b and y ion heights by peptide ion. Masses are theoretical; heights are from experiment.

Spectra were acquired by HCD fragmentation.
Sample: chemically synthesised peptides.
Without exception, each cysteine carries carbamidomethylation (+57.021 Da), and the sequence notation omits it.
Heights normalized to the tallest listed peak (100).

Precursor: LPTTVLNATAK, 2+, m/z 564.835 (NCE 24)
147.1128 / 2% [y1]
211.1441 / 14% [b2]
218.1499 / 2% [y2]
312.1918 / 6% [b3]
319.1976 / 1% [y3]
358.7187 / 1% [y7^2+]
390.2347 / 2% [y4]
409.2425 / 1% [y8^2+]
413.2395 / 3% [b4]
459.7664 / 4% [y9^2+]
504.2776 / 7% [y5]
508.2928 / 100% [y10^2+]
512.3079 / 5% [b5]
617.3617 / 18% [y6]
625.3920 / 2% [b6]
716.4301 / 12% [y7]
810.4720 / 1% [b8]
817.4778 / 15% [y8]
911.5197 / 1% [b9]
918.5255 / 26% [y9]
982.5568 / 1% [b10]
1015.5782 / 6% [y10]

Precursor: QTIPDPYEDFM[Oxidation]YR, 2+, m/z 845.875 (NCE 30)
175.1190 / 5% [y1]
230.1135 / 53% [b2]
338.1823 / 3% [y2]
343.1976 / 24% [b3]
485.2177 / 3% [y3]
555.2773 / 1% [b5]
568.7395 / 53% [y8^2+]
626.2530 / 8% [y9^2+]
632.2861 / 16% [y4]
674.7794 / 32% [y10^2+]
731.3214 / 13% [y11^2+]
747.3130 / 13% [y5]
876.3557 / 15% [y6]
1039.4189 / 9% [y7]
1136.4717 / 100% [y8]
1251.4987 / 9% [y9]
1348.5514 / 99% [y10]
1461.6355 / 5% [y11]

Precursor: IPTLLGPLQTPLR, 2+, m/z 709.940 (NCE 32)
175.1190 / 5% [y1]
211.1441 / 11% [b2]
312.1918 / 37% [b3]
385.2558 / 6% [y3]
412.7531 / 3% [y7^2+]
425.2758 / 29% [b4]
441.2638 / 3% [y8^2+]
486.3035 / 5% [y4]
497.8058 / 2% [y9^2+]
538.3599 / 6% [b5]
554.3478 / 1% [y10^2+]
595.3813 / 2% [b6]
604.8717 / 1% [y11^2+]
614.3621 / 5% [y5]
653.3981 / 17% [y12^2+]
727.4461 / 1% [y6]
805.5182 / 1% [b8]
824.4988 / 38% [y7]
881.5203 / 100% [y8]
933.5768 / 1% [b9]
994.6044 / 48% [y9]
1107.6885 / 15% [y10]
1208.7361 / 23% [y11]
1305.7889 / 4% [y12]

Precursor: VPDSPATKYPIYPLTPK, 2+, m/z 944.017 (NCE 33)
147.1128 / 13% [y1]
197.1284 / 7% [b2]
244.1656 / 100% [y2]
312.1554 / 7% [b3]
345.2133 / 26% [y3]
399.1874 / 18% [b4]
458.2973 / 2% [y4]
496.2402 / 2% [b5]
528.7717 / 1% [b10^2+]
555.3501 / 40% [y5]
567.2773 / 9% [b6]
585.3137 / 2% [b11^2+]
660.8817 / 1% [y11^2+]
666.8453 / 4% [b12^2+]
668.3250 / 5% [b7]
715.3718 / 2% [b13^2+]
718.4134 / 10% [y6]
744.9267 / 12% [y13^2+]
771.9138 / 1% [b14^2+]
788.4427 / 14% [y14^2+]
796.4199 / 13% [b8]
822.4376 / 3% [b15^2+]
845.9562 / 2% [y15^2+]
894.4825 / 21% [y16^2+]
928.5502 / 31% [y8]
959.4833 / 19% [b9]
1056.5360 / 2% [b10]
1091.6135 / 23% [y9]
1169.6201 / 8% [b11]
1219.7085 / 8% [y10]
1320.7562 / 6% [y11]
1332.6835 / 16% [b12]
1391.7933 / 3% [y12]
1488.8461 / 11% [y13]
1542.8203 / 2% [b14]
1575.8781 / 2% [y14]
1643.8679 / 5% [b15]
1690.9050 / 2% [y15]

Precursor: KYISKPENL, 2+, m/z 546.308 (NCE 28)
132.1019 / 4% [y1]
246.1448 / 12% [y2]
292.1656 / 22% [b2]
405.2496 / 20% [b3]
423.7396 / 3% [b7^2+]
472.2402 / 82% [y4]
480.7611 / 8% [b8^2+]
492.2816 / 12% [b4]
600.3351 / 15% [y5]
620.3766 / 17% [b5]
687.3672 / 58% [y6]
800.4512 / 97% [y7]
846.4720 / 13% [b7]
963.5146 / 100% [y8]

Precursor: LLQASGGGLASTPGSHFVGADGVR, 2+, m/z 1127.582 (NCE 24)
175.1190 / 13% [y1]
331.2088 / 61% [y3]
355.2340 / 11% [b3]
426.2711 / 8% [b4]
446.2358 / 7% [y4]
513.3031 / 5% [b5]
517.2729 / 3% [y5]
570.3246 / 3% [b6]
574.2944 / 34% [y6]
599.8018 / 1% [y12^2+]
627.3461 / 5% [b7]
673.3628 / 15% [y7]
684.3675 / 10% [b8]
729.3602 / 1% [y15^2+]
797.4516 / 23% [b9]
814.4130 / 3% [y17^2+]
820.4312 / 17% [y8]
842.9237 / 5% [y18^2+]
868.4887 / 25% [b10]
871.4344 / 12% [y19^2+]
914.9504 / 16% [y20^2+]
950.4690 / 23% [y21^2+]
955.5208 / 11% [b11]
957.4901 / 9% [y9]
1014.4983 / 28% [y22^2+]
1044.5221 / 5% [y10]
1056.5684 / 17% [b12]
1071.0403 / 6% [y23^2+]
1101.5436 / 5% [y11]
1198.5963 / 100% [y12]
1297.6747 / 2% [b15]
1299.6440 / 26% [y13]
1386.6760 / 35% [y14]
1434.7335 / 7% [b16]
1457.7131 / 30% [y15]
1570.7972 / 7% [y16]
1581.8020 / 7% [b17]
1627.8187 / 7% [y17]
1680.8704 / 15% [b18]
1684.8402 / 4% [y18]
1737.8918 / 2% [b19]
1741.8616 / 12% [y19]
1808.9290 / 5% [b20]
1828.8937 / 8% [y20]
1899.9308 / 4% [y21]
1923.9559 / 25% [b21]